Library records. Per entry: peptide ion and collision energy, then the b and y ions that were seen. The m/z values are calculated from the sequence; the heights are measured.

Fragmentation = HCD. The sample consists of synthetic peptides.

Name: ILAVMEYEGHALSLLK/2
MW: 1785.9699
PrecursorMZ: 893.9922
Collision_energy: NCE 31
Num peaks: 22
147.113 344 y1
227.175 586 b2
260.197 172 y2
298.213 999 b3
397.281 207 b4
460.313 207 y4
573.397 69 y5
644.434 69 y6
657.364 103 b6
695.855 379 y12^2+
745.390 344 y13^2+
780.908 482 y14^2+
837.450 482 y15^2+
838.515 344 y8
967.557 344 y9
1130.620 620 y10
1214.587 69 b11
1259.663 655 y11
1390.703 792 y12
1414.703 69 b13
1489.772 207 y13
1560.809 207 y14

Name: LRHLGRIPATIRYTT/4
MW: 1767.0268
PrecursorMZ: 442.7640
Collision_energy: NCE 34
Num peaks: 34
120.066 470 y1
204.129 120 b3^2+
221.113 60 y2
245.158 90 b6^3+
260.671 10 b4^2+
270.192 260 b2
282.852 220 b7^3+
289.182 10 b5^2+
315.203 190 b8^3+
338.882 130 b9^3+
367.233 929 b6^2+
372.565 30 b10^3+
407.251 390 b3
423.775 539 b7^2+
454.602 10 y12^3+
462.293 999 b12^3+
472.301 80 b8^2+
500.288 20 y13^3+
507.820 719 b9^2+
516.648 130 b13^3+
518.295 10 y9^2+
540.278 519 y4
550.330 230 b14^3+
552.322 120 y14^3+
558.343 370 b10^2+
577.357 30 b5
596.346 20 y10^2+
614.885 110 b11^2+
624.857 260 y11^2+
653.362 370 y5
681.399 130 y12^2+
754.409 280 y6
825.446 50 y7
922.499 40 y8

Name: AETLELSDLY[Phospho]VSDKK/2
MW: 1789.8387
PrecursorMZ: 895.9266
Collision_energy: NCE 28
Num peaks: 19
147.113 50 y1
201.087 160 b2
275.208 200 y2
302.135 270 b3
415.219 70 b4
477.267 220 y4
544.261 260 b5
576.335 50 y5
624.300 40 y10^2+
657.345 70 b6
688.821 140 y11^2+
745.363 70 y12^2+
795.887 260 y13^2+
819.365 80 y6
932.449 210 y7
1047.476 390 y8
1134.508 999 y9
1247.592 699 y10
1376.635 320 y11

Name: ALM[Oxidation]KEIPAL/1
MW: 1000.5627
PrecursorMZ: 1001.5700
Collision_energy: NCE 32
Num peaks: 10
185.128 80 b2
300.192 80 y3
332.164 320 b3
413.276 50 y4
460.259 250 b4
589.301 999 b5
670.413 60 y6
702.385 879 b6
799.438 30 b7
870.475 60 b8

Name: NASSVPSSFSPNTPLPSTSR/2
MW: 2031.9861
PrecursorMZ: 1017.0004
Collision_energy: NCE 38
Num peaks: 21
175.119 80 y1
186.087 999 b2
262.151 50 y2
273.119 130 b3
360.151 70 b4
363.199 30 y3
450.231 40 y4
459.220 40 b5
535.285 10 y10^2+
547.283 480 y5
660.367 40 y6
757.420 509 y7
787.894 10 y15^2+
858.468 110 y8
972.511 50 y9
1069.564 679 y10
1156.596 320 y11
1303.664 110 y12
1390.696 70 y13
1477.728 60 y14
1574.781 639 y15

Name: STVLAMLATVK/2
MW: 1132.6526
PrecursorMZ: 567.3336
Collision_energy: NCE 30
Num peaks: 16
147.113 120 y1
189.087 300 b2
246.181 40 y2
288.155 290 b3
347.229 120 y3
401.239 90 b4
418.266 150 y4
423.760 30 y8^2+
472.277 60 b5
473.294 30 y9^2+
531.350 170 y5
603.317 20 b6
662.391 430 y6
733.428 999 y7
846.512 879 y8
945.580 310 y9

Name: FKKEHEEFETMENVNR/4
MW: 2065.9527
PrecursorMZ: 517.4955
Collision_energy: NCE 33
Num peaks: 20
175.119 310 y1
194.619 30 y3^2+
276.171 110 b2
289.162 539 y2
388.230 420 y3
435.875 50 b10^3+
464.730 90 b7^2+
502.273 999 y4
538.264 270 b8^2+
602.785 470 b9^2+
631.316 939 y5
653.309 989 b10^2+
670.367 70 b5
762.356 100 y6
783.351 110 b12^2+
799.410 60 b6
840.372 40 b13^2+
928.452 50 b7
1204.563 30 b9
1305.611 40 b10

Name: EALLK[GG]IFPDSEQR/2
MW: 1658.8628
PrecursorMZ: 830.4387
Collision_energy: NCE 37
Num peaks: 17
175.119 120 y1
201.087 400 b2
303.178 240 y2
314.171 340 b3
366.170 10 y6^2+
427.255 50 b4
432.220 20 y3
519.252 609 y4
634.279 90 y5
669.393 50 b5
731.332 879 y6
782.477 10 b6
878.400 999 y7
991.484 959 y8
1233.622 410 y9
1346.706 110 y10
1459.790 20 y11